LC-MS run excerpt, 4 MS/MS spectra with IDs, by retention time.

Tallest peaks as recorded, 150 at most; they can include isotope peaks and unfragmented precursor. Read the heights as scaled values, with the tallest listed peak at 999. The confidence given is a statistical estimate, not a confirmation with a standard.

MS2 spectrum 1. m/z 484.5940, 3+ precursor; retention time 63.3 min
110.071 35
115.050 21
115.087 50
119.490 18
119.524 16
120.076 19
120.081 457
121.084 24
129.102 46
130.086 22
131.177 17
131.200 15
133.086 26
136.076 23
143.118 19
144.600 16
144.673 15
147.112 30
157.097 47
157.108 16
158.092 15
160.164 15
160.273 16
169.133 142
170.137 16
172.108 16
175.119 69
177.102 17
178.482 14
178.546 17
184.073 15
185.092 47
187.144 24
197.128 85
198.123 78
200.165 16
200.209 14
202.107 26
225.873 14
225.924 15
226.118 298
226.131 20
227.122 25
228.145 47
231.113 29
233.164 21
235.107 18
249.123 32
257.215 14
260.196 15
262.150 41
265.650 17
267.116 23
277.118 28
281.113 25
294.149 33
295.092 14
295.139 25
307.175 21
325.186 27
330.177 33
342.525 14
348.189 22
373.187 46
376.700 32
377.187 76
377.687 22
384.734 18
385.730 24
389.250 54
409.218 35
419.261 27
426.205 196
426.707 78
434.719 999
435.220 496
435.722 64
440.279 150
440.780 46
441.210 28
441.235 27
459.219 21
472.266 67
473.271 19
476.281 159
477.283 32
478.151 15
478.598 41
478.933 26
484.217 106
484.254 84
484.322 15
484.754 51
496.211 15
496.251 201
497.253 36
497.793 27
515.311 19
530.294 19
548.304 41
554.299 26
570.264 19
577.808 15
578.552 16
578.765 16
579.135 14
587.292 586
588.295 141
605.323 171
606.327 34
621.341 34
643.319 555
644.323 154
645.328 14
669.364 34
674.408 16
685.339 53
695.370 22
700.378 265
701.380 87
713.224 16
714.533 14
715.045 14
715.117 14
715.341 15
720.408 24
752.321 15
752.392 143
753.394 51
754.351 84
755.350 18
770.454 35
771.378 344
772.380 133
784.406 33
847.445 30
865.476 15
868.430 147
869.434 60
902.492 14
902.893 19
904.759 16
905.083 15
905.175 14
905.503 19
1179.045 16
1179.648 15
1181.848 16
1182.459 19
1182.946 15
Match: RAPFDLFESK[GG]K (confidence 0.99)
Calculated monoisotopic mass: 1450.7569 Da
Cleavages seen: 8 of 10
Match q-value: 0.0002
Neutral mass: 1450.760 Da
Ions assigned:
587.292 → b5
120.081 → imm F
700.378 → b6
605.323 → y4
476.281 → y3
752.392 → y5
588.295 → b5 13C
701.380 → b6 13C
472.266 → b4
389.250 → y2
753.394 → y5 13C
228.145 → b2
129.102 → y1-H2O
606.327 → y4 13C
294.149 → b5^2
376.700 → y5^2
477.283 → y3 13C
147.112 → y1
847.445 → b7
441.210 → int ESK[GG]-H2O
121.084 → imm F 13C
130.086 → y1-NH3
459.219 → int ESK[GG]
570.264 → b5-NH3
473.271 → b4 13C
865.476 → y6
Another precursor seems to contribute: VPQFSFSR (2+), giving y1 175.119, b2 197.128, y2 262.150, b3 325.186, y3 409.218, y4 496.251, y5 643.319, y6 771.378, y7 868.430

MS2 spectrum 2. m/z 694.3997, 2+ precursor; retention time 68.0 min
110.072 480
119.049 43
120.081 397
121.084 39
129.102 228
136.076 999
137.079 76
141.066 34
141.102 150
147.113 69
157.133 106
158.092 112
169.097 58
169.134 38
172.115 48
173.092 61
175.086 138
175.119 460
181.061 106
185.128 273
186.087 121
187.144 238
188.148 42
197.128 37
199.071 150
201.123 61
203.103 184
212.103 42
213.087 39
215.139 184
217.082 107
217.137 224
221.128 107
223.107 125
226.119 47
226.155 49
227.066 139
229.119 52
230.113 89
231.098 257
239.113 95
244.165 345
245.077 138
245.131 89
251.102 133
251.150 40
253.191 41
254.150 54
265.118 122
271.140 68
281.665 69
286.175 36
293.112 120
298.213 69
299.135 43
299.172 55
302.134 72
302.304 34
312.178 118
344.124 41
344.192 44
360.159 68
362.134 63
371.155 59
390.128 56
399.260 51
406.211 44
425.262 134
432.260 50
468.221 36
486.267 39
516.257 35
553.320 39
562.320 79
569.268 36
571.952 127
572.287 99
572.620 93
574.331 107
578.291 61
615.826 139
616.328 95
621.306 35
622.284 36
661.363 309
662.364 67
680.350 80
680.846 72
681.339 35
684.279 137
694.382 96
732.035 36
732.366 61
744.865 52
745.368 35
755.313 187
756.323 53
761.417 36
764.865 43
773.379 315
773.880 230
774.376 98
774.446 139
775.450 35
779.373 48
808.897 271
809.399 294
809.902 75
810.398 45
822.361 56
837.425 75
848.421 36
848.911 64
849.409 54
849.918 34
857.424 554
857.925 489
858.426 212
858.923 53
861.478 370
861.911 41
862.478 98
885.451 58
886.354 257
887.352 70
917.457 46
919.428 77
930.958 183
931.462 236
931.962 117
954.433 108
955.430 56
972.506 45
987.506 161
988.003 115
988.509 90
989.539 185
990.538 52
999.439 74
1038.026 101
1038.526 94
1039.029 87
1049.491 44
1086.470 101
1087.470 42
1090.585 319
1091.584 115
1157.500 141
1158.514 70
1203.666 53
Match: IAITQSISGTGALR (confidence 0.99)
Calculated monoisotopic mass: 1386.7831 Da
Cleavages seen: 8 of 13
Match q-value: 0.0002
Neutral mass: 1386.785 Da
Ions assigned:
175.119 → y1
861.478 → y9
1090.585 → y11
661.363 → y7
185.128 → b2
989.539 → y10
774.446 → y8
1091.584 → y11 13C
158.092 → y1-NH3
574.331 → y6
157.133 → a2
862.478 → y9 13C
298.213 → b3
662.364 → y7 13C
1203.666 → y12
990.538 → y10 13C
399.260 → b4
972.506 → y10-NH3
486.267 → y10-H2O^2
775.450 → y8 13C
Another precursor seems to contribute: TEASLMASC[Carbamidomethyl]FDR (2+), giving b2 231.098, b3 302.134, y5 684.279, y6 755.313, y7 886.354, y8 999.439, y9 1086.470, y10 1157.500

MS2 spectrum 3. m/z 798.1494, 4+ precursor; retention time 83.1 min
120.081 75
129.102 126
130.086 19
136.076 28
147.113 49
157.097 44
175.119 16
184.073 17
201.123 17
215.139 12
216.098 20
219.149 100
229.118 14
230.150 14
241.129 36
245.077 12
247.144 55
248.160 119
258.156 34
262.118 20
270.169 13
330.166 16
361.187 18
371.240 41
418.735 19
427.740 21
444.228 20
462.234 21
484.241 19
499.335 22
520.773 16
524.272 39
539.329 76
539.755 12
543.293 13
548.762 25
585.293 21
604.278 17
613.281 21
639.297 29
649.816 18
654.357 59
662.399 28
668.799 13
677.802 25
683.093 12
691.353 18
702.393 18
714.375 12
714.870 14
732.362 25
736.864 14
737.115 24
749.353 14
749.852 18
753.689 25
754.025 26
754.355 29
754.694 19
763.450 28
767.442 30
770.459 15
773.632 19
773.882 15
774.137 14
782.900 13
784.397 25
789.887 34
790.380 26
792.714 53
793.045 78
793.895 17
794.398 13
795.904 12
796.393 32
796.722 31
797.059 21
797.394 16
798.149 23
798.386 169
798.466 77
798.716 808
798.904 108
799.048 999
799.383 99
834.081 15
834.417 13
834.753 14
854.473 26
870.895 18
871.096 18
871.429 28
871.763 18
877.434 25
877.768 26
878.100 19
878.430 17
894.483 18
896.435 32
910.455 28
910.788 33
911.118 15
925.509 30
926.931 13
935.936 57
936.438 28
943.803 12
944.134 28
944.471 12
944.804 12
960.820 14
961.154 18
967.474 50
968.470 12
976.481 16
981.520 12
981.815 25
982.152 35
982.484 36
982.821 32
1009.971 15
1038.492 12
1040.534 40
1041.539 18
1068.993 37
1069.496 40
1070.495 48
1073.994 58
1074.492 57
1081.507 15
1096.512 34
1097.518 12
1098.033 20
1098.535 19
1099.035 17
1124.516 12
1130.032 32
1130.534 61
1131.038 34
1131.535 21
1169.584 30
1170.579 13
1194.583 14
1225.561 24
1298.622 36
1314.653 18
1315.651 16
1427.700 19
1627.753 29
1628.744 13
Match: VFNTVEIKPEM[Oxidation]TGHYLGEFSMTYKPVR (confidence 0.98)
Calculated monoisotopic mass: 3188.5675 Da
Cleavages seen: 17 of 26
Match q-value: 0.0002
Neutral mass: 3188.568 Da
Ions assigned:
219.149 → a2
120.081 → imm F
1130.534 → y19^2 13C
247.144 → b2
371.240 → y3
982.484 → y25^3 13C2
982.152 → y25^3 13C
1096.512 → b19-NH3^2
1131.038 → y19^2 13C2
796.393 → y20^3
982.821 → y25^3 13C3
1130.032 → y19^2
796.722 → y20^3 13C
754.355 → y19^3 13C2
763.450 → y6
944.134 → y24^3 13C
136.076 → imm Y
662.399 → y5
754.025 → y19^3 13C
981.815 → y25^3
753.689 → y19^3
798.149 → precursor^4
499.335 → y4
462.234 → b4
1131.535 → y19^2 13C3
797.059 → y20^3 13C2
444.228 → b4-H2O
1098.033 → y19-CH4SO^2
754.694 → y19^3 13C3
1098.535 → y19-CH4SO^2 13C
1314.653 → y11
361.187 → b3
894.483 → y7
1099.035 → y19-CH4SO^2 13C2
793.895 → precursor-NH3^4
797.394 → y20^3 13C3
1315.651 → y11 13C
175.119 → y1
330.166 → int TVE
1081.507 → y18^2
834.081 → y21^3
834.753 → y21^3 13C2
834.417 → y21^3 13C
543.293 → b5-H2O
944.471 → y24^3 13C2
943.803 → y24^3
714.375 → y12^2
981.520 → y8
795.904 → y13^2
944.804 → y24^3 13C3
Another precursor seems to contribute: TRPLADLSADEEEAEKDFETK (3+), giving y1 147.113, y2 248.160, b2 258.156, y4 524.272, b5 539.329, y5 639.297, b6 654.357, b7 767.442, b8 854.473, y7 896.435, b9 925.509, y8 967.474, b10 1040.534, b11 1169.584, y10 1225.561, b12 1298.622, b15 1627.753

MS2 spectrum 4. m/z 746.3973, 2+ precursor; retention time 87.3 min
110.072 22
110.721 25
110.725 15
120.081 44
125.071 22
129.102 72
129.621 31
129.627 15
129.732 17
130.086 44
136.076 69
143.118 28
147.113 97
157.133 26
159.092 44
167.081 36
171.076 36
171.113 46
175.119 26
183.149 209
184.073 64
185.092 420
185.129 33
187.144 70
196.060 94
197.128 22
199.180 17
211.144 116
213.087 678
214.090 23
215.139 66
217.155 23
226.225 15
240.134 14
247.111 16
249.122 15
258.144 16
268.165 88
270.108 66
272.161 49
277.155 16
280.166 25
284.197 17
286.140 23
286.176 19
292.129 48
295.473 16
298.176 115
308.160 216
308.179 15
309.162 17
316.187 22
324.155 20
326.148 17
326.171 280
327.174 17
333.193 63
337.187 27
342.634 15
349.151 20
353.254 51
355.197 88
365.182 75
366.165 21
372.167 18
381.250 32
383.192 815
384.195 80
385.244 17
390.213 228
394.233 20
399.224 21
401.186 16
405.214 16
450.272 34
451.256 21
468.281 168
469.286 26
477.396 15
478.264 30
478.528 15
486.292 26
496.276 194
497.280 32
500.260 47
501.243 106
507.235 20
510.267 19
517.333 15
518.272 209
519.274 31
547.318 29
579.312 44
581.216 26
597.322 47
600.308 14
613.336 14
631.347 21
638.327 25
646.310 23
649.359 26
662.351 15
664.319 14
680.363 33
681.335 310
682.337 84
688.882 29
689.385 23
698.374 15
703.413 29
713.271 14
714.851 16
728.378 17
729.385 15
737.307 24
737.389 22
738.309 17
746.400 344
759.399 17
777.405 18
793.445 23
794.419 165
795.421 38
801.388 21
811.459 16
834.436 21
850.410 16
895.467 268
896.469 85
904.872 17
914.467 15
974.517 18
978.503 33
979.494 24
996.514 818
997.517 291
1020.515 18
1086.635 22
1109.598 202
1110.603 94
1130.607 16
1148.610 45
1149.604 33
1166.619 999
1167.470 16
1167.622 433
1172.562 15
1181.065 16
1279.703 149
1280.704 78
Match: DPIGITTLYQGWK (confidence 0.99)
Calculated monoisotopic mass: 1490.7769 Da
Cleavages seen: 12 of 12
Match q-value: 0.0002
Neutral mass: 1490.780 Da
Ions assigned:
1166.619 → y10
996.514 → y8
383.192 → b4
213.087 → b2
1167.622 → y10 13C
185.092 → a2
746.400 → precursor^2
681.335 → y5
997.517 → y8 13C
326.171 → b3
895.467 → y7
390.213 → y3
308.160 → b3-H2O
183.149 → int PI-CO
518.272 → y4
1109.598 → y9
496.276 → b5
468.281 → a5
794.419 → y6
1279.703 → y11
211.144 → int PI
298.176 → a3
501.243 → y4-NH3
147.113 → y1
1110.603 → y9 13C
268.165 → int PIG
355.197 → a4
896.469 → y7 13C
682.337 → y5 13C
384.195 → b4 13C
1280.704 → y11 13C
365.182 → b4-H2O
129.102 → y1-H2O
187.144 → int IT-CO
136.076 → imm Y
215.139 → int IT
333.193 → y2
272.161 → int GIT
292.129 → int YQ
597.322 → b6
500.260 → y4-H2O
171.113 → int IG
1148.610 → y10-H2O
130.086 → y1-NH3
579.312 → b6-H2O
159.092 → imm W
795.421 → y6 13C
680.363 → b7-H2O
978.503 → y8-H2O
1149.604 → y10-H2O 13C
497.280 → b5 13C
381.250 → int PIGI
519.274 → y4 13C
478.264 → b5-H2O
688.882 → y12^2
143.118 → int IG-CO
469.286 → a5 13C
979.494 → y8-NH3
793.445 → b8-H2O
214.090 → b2 13C
689.385 → y12^2 13C
316.187 → int ITT
197.128 → int IT-H2O
737.389 → precursor-H2O^2
631.347 → y11-H2O^2
349.151 → int YQG
974.517 → b9
372.167 → int QGW
327.174 → b3 13C
385.244 → int IGIT
284.197 → int IGI
309.162 → b3-H2O 13C
811.459 → b8
277.155 → int LY
405.214 → int LYQ
698.374 → b7

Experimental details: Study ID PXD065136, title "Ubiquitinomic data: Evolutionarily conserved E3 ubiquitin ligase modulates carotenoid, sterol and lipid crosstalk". The sample was taken from Phaffia rhodozyma. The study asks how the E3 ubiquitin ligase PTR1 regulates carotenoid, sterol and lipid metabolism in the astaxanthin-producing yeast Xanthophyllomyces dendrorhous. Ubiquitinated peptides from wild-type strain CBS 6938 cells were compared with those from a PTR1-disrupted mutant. Conditions of this sample: strain: CBS 6938; genotype: wild type; material: cells; time: 12 h culture; extract: K-ε-GG ubiquitin remnant peptide enrichment. Proteolysis: trypsin. Precursors were fragmented using HCD; instrument: Q Exactive HF-X.